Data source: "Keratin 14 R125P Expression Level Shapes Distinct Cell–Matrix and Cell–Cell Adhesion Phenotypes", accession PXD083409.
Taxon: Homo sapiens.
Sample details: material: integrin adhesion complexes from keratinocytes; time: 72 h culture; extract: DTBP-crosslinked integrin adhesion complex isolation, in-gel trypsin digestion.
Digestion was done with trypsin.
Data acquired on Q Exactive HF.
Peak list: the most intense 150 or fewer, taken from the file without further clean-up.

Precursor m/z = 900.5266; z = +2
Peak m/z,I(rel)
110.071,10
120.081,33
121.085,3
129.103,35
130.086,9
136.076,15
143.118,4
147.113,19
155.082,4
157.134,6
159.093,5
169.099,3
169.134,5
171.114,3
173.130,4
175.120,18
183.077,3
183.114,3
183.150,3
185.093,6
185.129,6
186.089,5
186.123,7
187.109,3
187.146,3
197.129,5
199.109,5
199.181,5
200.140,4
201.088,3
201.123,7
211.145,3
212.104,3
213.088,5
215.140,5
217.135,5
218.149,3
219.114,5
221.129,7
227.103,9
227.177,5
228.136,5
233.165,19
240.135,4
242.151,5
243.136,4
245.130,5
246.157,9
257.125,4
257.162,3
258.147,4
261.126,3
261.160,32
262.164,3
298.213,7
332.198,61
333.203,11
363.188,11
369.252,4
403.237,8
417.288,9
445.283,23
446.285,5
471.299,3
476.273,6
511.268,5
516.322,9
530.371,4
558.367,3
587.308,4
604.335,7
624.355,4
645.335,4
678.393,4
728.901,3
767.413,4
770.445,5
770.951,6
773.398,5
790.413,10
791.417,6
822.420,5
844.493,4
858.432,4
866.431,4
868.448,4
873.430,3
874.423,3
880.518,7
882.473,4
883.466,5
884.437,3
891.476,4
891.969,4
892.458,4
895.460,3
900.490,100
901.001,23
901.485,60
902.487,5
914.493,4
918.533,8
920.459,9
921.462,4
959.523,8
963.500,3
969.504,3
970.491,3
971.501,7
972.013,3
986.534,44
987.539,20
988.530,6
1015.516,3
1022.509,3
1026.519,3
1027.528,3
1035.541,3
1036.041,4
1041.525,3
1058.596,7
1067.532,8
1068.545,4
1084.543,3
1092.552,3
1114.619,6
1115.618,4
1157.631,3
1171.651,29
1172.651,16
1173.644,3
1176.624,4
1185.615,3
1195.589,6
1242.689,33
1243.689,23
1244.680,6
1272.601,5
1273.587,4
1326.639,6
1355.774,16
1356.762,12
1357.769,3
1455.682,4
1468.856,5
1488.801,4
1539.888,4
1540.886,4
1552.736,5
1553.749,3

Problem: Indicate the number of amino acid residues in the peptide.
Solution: Peptide length = 16 residues.

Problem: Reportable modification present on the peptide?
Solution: No modifications to list.

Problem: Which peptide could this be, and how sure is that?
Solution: IFALLAGKPVWQLSEK
Estimated probability: 99%
Alternatives: none close

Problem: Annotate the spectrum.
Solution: 120.081 Imm-F; 121.085 Imm-F iso1; 129.103 y1-H2O; 130.086 y1-NH3; 147.113 y1; 157.134 internal-AL-CO; 159.093 Imm-W; 169.134 internal-PV-CO; 173.130 internal-LS-CO; 183.114 internal-LS-H2O; 185.129 internal-AL; 186.123 internal-GK; 197.129 internal-PV; 199.181 internal-LL-CO; 201.123 internal-LS; 219.114 internal-FA; 227.177 internal-LL; 233.165 a2; 242.151 internal-QL; 257.162 internal-AGK; 258.147 y2-H2O; 261.160 b2; 262.164 b2 iso1; 298.213 internal-ALL; 332.198 b3; 333.203 b3 iso1; 363.188 y3; 369.252 internal-ALLA; 417.288 a4; 445.283 b4; 446.285 b4 iso1; 476.273 y4; 511.268 internal-PVWQ; 530.371 a5; 558.367 b5; 587.308 y5-NH3; 604.335 y5; 624.355 internal-PVWQL; 678.393 y12++; 770.445 y14++; 770.951 y14++ iso1; 790.413 y6; 791.417 y6 iso1; 969.504 y8-NH3; 986.534 y8; 987.539 y8 iso1; 1171.651 y10; 1172.651 y10 iso1; 1173.644 y10 iso2; 1242.689 y11; 1243.689 y11 iso1; 1355.774 y12; 1468.856 y13; 1539.888 y14; 1540.886 y14 iso1